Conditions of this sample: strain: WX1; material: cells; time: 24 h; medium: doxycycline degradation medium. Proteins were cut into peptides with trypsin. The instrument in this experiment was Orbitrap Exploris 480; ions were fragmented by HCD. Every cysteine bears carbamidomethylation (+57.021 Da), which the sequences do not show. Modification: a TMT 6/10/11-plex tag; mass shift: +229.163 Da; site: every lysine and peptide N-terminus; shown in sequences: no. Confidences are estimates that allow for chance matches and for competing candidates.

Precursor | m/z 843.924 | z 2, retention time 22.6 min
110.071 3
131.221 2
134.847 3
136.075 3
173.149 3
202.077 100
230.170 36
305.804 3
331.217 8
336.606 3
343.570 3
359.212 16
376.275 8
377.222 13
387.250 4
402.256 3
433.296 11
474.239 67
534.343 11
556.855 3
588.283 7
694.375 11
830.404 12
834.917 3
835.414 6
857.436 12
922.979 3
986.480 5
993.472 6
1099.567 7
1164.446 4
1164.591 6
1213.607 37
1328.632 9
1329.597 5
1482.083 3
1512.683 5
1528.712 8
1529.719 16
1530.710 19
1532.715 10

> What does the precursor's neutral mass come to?
From (m/z − 1.00728) × 2 we get 1685.833 Da.

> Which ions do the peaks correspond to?
b2 = 474.239, y8 = 1213.607, cleaved tag = 230.170, b1 = 359.212, b5 = 830.404, y5 = 857.436, y3 = 534.343, y4 = 694.375, y2 = 433.296, y9 = 1328.632, y1 = 376.275, a1 = 331.217, b3 = 588.283, y7 = 1099.567, precursor-NH3^2 = 835.414, b6 = 993.472, y6 = 986.480, precursor-H2O^2 = 834.917, imm(Y) = 136.075

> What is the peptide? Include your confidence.
EN[Deamidated]NLEYCTGK [secure, 99%]

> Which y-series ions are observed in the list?
y1, y2, y3, y4, y5, y6, y7, y8 and y9.

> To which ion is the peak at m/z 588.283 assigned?
Ion b3 is the peak at m/z 588.283: the first 3 residues (ENN), charge 1+.

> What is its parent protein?
M28 family peptidase (EU348_17655, A0A411DRA9, Chryseobacterium indologenes), residues 61 to 70.

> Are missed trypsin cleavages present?
No missed cleavages.